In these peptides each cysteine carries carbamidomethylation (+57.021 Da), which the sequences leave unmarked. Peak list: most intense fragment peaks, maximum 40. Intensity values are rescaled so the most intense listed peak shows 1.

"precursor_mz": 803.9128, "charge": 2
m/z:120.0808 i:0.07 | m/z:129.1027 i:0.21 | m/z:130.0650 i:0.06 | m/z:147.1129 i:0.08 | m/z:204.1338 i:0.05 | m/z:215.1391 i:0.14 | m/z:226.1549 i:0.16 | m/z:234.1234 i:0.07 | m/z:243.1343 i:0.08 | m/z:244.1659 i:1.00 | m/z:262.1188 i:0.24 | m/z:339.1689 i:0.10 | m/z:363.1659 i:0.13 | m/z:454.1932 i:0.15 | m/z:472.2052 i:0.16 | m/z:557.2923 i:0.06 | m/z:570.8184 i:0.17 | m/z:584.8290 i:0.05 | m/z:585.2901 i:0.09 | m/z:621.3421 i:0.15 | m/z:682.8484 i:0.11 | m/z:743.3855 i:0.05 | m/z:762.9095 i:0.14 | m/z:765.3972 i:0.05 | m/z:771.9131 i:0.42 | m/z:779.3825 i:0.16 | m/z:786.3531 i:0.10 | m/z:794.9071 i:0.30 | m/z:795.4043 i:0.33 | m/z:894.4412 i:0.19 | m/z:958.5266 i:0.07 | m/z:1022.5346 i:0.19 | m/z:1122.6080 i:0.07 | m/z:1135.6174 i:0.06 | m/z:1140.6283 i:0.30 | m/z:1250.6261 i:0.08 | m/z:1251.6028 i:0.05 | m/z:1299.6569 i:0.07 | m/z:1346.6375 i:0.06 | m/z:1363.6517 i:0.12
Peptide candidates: {"ELNDLKEFNM(+15.99)IPK": "confident"}
Modified residues: oxidation on M10; Formula: C71H115N17O23S; Error: +2.4 ppm; Bond coverage: 7 of 12; Order not shown by the fragments: E1-L2, N3-D4, F8-I11
Identified fragments:
  147.1129 y1+
  244.1659 y2+
  765.3972 y6+
  894.4412 y7+
  1022.5346 y8+
  1135.6174 y9+
  682.8484 y11++
  243.1343 b2+
  472.2052 b4+
  585.2901 b5+
  1363.6517 b11+
  129.1027 y1-H2O+
  226.1549 y2-H2O+
  339.1689 b3-H2O+
  454.1932 b4-H2O+
  1299.6569 b11-CH4SO+
  1346.6375 b11-NH3+
  215.1391 a2+
  557.2923 a5+
  771.9131 precursor-CH4SO++
  794.9071 precursor-H2O++
  795.4043 precursor-NH3++
  234.1234 int(FN-CO)
  262.1188 int(FN)
  120.0808 imm F

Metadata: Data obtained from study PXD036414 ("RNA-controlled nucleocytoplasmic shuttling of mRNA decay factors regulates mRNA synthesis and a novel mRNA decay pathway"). The sample was sourced from Saccharomyces cerevisiae. Conditions of this sample: treatment: anti-FLAG pull-down (bait Xrn1-FLAG); extract: SDS-PAGE in-gel tryptic digest. Digestion: trypsin. The fragmentation method was HCD, and the measurements were made on Q Exactive.